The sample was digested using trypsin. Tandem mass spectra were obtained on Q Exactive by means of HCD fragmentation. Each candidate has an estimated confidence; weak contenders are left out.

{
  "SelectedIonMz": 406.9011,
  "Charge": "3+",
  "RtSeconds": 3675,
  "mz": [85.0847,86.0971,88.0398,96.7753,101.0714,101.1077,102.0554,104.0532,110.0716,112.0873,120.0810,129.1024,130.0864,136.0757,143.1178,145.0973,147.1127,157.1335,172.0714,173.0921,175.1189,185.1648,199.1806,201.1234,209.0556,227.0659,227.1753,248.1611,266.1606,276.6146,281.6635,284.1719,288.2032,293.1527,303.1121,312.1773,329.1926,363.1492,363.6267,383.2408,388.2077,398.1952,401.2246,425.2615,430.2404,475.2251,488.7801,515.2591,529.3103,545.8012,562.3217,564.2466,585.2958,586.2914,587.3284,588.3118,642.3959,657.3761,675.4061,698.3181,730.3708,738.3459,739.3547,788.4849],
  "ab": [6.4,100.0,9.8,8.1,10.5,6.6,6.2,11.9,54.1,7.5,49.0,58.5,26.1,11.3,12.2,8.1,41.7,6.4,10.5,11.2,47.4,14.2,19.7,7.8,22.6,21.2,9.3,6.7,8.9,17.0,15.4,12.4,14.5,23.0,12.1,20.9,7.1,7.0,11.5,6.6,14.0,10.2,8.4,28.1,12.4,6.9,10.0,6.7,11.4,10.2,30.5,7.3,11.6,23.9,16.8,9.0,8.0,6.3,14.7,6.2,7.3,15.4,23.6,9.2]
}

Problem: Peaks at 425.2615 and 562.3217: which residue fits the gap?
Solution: The gap amounts to 137.0602; the matching residue is histidine (H) at residue mass 137.0589.

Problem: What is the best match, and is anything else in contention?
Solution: KNGMLLHIHR
Certainty: almost certain, 99%

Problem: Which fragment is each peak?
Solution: {"immonium L/I": 86.10, "immonium H": 110.07, "y(1)": 175.12, "y(4)": 562.32, "y(3)": 425.26, "y(2)": 312.18, "y(4)++": 281.66, "y(5)": 675.41, "internal HIH": 388.21, "internal NGM": 303.11, "immonium M": 104.05, "y(9)++": 545.80, "y(8)++": 488.78, "y(6)": 788.48, "precursor-NH3+++": 401.22, "immonium R-NH3": 112.09, "b(6)++": 329.19, "a(1)": 101.11, "b(6)": 657.38}

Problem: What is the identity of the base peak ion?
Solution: Peak at m/z 86.0971, assigned immonium L/I: the immonium ion of leucine or isoleucine.

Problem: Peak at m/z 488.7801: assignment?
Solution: The ion observed at m/z 488.7801 is y(8)++. It represents the last 8 residues (GMLLHIHR), charge 2+.

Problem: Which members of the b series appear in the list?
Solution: b6.

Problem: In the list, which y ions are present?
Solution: y1, y2, y3, y4, y5, y6, y8 and y9.